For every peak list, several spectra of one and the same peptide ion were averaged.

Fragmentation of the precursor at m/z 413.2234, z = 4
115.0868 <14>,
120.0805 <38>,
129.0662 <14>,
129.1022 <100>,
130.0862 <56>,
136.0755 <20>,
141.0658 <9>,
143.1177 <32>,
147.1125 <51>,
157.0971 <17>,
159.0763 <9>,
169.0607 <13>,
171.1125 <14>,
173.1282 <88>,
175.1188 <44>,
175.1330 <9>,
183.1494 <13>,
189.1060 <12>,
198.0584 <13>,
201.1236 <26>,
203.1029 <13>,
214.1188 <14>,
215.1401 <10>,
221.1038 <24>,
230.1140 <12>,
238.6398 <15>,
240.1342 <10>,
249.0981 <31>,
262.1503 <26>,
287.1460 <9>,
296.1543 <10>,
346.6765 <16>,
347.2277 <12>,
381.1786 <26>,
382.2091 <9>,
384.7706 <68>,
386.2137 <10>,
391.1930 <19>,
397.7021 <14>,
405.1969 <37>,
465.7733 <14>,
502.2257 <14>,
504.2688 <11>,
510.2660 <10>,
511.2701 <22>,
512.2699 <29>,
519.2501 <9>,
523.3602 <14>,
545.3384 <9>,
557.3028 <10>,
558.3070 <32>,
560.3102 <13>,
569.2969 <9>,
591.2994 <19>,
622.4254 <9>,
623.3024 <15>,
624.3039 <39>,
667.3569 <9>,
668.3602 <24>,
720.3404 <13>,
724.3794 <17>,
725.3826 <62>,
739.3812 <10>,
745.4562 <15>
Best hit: Q[-17.0265]HRVSEGQTVRLEK - very strong, 99%
Elemental formula: C69H116N24O23
Calculated mass: 1648.8645 Da
Explained intensity: 29%
Cleavages seen: 8 of 13
From protein: Large ribosomal subunit protein bL21 (rplU, P0AG48)
Residues: 11-24
Order not shown by the fragments: Q1-H2, G7-Q8, T9-V10, R11-E13
Annotation: y1-H2O (129.10) | y1-NH3 (130.09) | y1 (147.11) | b3^2 (203.10) | a2 (221.10) | b2 (249.10) | b5-H2O^2 (287.15) | b5^2 (296.15) | b3 (405.20) | y8^2 (465.77) | b4 (504.27) | y4 (545.34) | b5 (591.30) | b6 (720.34) | y6 (745.46)

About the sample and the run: Source species: Escherichia coli. The technique used to fragment the peptides was HCD.